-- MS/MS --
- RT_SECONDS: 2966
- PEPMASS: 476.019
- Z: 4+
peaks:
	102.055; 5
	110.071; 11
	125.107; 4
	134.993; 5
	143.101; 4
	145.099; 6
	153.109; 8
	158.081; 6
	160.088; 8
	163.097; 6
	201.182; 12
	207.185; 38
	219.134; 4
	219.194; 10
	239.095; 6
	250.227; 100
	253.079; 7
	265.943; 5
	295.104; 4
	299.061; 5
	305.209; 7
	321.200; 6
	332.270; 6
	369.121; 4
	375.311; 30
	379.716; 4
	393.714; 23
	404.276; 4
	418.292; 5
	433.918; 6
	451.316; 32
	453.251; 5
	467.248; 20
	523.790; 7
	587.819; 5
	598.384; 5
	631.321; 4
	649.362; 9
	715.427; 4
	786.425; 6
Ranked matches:
1) (itraq8)-MVNHFIQEFK(itraq8) (confidence 99%)
PTMs: an iTRAQ 8-plex tag on the N-terminus and an iTRAQ 8-plex tag on K10; Formula: C74[13C]14H137N21[15N]2O21S; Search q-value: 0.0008; Residues the ladder does not order: M1-N3
Fragment assignments: [(102.06, "imm(E)"), (110.07, "imm(H)"), (393.71, "b4 2+"), (451.32, "y1"), (467.25, "b5 2+"), (523.79, "b6 2+"), (587.82, "b7 2+"), (598.38, "y2"), (649.36, "b3"), (786.43, "b4")]

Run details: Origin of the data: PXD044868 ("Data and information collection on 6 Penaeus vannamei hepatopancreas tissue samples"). organism=Penaeus vannamei. The sample: material: hepatopancreas; treatment: white spot syndrome virus infection; time: 12 h post infection. Proteolytic enzyme: trypsin. Acquisition was done on Q Exactive HF.